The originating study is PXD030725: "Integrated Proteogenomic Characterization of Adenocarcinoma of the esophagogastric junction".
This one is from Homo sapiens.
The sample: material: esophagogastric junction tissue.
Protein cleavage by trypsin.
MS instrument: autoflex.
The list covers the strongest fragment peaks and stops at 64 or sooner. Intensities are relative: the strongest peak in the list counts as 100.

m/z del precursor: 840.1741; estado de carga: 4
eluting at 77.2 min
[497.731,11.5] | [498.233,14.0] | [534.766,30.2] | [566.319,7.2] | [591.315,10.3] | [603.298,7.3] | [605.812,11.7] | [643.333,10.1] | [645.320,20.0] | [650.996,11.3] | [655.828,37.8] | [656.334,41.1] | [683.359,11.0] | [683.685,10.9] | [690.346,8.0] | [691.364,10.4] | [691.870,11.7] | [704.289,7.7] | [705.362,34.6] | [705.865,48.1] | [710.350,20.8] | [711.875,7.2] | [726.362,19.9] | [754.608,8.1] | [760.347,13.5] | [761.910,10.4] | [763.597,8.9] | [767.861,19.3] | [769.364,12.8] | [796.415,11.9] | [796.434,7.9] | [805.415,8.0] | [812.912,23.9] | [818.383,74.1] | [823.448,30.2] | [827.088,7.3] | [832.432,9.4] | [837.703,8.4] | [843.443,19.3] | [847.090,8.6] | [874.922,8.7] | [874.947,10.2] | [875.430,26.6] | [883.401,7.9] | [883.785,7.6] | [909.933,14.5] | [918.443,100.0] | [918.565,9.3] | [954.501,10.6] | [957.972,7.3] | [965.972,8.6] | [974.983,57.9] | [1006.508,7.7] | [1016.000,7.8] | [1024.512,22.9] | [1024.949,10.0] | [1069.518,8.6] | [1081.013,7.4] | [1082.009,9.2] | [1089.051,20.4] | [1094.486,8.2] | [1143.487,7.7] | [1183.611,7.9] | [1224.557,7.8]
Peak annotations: 645.320 [y5], 760.347 [y6], 497.731 [y8++], 710.350 [y12++], 767.861 [y13++], 818.383 [y14++], 874.922 [y15++], 918.443 [y16++], 974.983 [y17++], 1024.512 [y18++], 683.359 [y18+++], 1089.051 [y19++], 726.362 [y19+++], 823.448 [b8], 954.501 [b9], 534.766 [b11++], 591.315 [b12++], 655.828 [b13++], 705.362 [b14++], 761.910 [b15++], 805.415 [b16++], 909.933 [y16-NH3++], 965.972 [y17-H2O++], 1016.000 [y18-NH3++], 796.415 [b16-H2O++], 498.233 [y8++ 13C], 656.334 [b13++ 13C], 705.865 [b14++ 13C]
Likeliest peptide: LSAMHGLIMGGLEVISITDNTPIPHN[+0.9840]GC[+57.0215]RPR, probability 85%
Modifications: deamidation on N26 and carbamidomethylation on C28 | Calculated monoisotopic mass: 3356.6792 Da | Share of listed intensity explained: 66% | Bond coverage: 14 of 30 | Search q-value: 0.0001 | Protein match: Small ribosomal subunit protein uS11m (MRPS11, P82912) | Position in protein: 159-189 | Precursor neutral mass: 3356.667 Da